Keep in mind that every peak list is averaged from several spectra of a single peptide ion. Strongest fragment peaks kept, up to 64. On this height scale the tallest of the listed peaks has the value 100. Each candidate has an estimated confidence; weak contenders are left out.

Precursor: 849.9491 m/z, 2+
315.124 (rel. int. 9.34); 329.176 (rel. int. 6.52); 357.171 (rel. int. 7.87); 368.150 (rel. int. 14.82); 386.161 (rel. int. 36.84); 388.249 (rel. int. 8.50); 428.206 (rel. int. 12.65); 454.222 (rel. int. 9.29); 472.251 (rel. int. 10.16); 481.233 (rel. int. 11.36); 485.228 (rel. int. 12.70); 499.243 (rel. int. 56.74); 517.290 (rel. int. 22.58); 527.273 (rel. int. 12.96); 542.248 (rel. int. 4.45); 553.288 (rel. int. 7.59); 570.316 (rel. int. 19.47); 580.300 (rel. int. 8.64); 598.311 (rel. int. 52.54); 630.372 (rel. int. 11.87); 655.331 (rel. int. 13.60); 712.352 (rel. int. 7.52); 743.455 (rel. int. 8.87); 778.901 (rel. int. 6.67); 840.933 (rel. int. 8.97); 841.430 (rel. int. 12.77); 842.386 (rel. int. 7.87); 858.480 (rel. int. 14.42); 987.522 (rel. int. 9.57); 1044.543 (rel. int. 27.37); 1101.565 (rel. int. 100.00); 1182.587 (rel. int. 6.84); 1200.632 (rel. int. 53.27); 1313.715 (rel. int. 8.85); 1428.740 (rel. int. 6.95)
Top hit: AAGADIVGGEDLIEQIK [near certain]
Modified residues: none | Molecular formula: C73H123N19O27 | Calculated mass: 1697.8836 Da | Explained intensity: 87% | Order taken from the database: G3-A4, Q15-K17
Fragment ions:
  1101.565 y(10)
  499.243 b(6)
  1200.632 y(11)
  598.311 b(7)
  386.161 b(5)
  1044.543 y(9)
  517.290 y(4)
  570.316 a(7)
  368.150 b(5)-H2O
  858.480 y(7)
  655.331 b(8)
  841.430 parent-NH3^2
  630.372 y(5)
  481.233 b(6)-H2O
  987.522 y(8)
  315.124 internal AGAD
  840.933 parent-H2O^2
  743.455 y(6)
  1313.715 y(12)
  580.300 b(7)-H2O
  388.249 y(3)
  357.171 internal GADI
  712.352 b(9)
  1428.740 y(13)
  1182.587 b(13)
  778.901 y(15)^2

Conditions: The sample analysed here came from Zea mays. The spectra were recorded with CID fragmentation.